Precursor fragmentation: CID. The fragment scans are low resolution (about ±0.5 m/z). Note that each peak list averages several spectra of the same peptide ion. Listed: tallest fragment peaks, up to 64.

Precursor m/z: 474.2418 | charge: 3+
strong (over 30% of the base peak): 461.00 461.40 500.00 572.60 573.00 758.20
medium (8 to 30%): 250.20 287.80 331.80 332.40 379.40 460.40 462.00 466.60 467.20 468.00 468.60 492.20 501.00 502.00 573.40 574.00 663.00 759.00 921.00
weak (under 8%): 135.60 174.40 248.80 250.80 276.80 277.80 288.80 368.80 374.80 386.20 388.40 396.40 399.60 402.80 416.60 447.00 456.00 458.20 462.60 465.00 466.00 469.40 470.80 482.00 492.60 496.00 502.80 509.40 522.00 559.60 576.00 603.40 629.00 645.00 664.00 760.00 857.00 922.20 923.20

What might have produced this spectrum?
IYPPSAEYPDLR, 0.99

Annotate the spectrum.
287.80 y2; 402.80 y3; 500.00 y4; 663.00 y5; 331.80 y5(2+); 396.40 y6(2+); 572.60 y10(2+); 276.80 b2; 629.00 b6; 758.20 b7; 379.40 b7(2+); 921.00 b8; 461.00 b8(2+); 482.00 y4-H2O; 466.60 y8-H2O(2+); 248.80 a2; 468.00 parent-H2O(3+); 501.00 y4 isotope; 664.00 y5 isotope